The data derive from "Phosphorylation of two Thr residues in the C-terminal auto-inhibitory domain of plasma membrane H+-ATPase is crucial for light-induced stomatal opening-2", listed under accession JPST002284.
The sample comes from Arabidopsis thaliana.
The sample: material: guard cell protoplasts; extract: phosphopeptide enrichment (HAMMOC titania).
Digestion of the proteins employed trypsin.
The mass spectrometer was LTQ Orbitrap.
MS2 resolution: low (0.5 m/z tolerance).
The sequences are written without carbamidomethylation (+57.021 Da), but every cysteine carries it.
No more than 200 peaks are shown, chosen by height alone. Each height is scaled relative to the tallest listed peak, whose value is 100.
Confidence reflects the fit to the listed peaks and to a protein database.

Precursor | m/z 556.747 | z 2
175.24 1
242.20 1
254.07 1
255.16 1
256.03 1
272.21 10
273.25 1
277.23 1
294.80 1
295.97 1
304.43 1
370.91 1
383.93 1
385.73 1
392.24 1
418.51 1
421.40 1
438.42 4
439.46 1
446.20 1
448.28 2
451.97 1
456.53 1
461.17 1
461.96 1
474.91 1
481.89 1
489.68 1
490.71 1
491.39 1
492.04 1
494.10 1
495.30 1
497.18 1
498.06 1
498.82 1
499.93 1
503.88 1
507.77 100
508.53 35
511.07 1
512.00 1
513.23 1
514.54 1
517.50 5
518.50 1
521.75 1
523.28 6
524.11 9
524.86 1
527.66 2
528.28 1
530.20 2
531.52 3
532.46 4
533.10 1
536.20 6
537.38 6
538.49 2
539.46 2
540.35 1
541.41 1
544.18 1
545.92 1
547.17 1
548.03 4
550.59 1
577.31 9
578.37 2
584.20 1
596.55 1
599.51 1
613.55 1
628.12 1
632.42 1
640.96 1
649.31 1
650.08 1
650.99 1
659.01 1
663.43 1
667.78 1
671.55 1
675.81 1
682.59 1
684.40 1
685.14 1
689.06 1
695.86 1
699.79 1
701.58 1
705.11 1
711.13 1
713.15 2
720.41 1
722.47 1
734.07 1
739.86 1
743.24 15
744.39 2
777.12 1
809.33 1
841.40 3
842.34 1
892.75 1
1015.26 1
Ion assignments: 272.21 = y2 +PR, 536.20 = y4 +PS[+79.9663], 577.31 = b5, 841.40 = b7 +PS[+79.9663], 438.42 = y4-H3PO4, 743.24 = b7-H3PO4, 507.77 = precursor-H3PO4²⁺, 439.46 = y4-H3PO4+i, 578.37 = b5+i, 744.39 = b7-H3PO4+i, 842.34 = b7+i
Candidate peptides:
  FRSGEPS[+79.9663]PR: high
PTMs: phosphorylation on S7
Elemental formula: C44H70N15O17P
Matched intensity: 53%
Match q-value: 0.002
Source protein: Syntaxin-121 (SYP121, Q9ZSD4)
Position in protein: 12-20
Taxon: Arabidopsis thaliana
Measured neutral mass: 1111.479 Da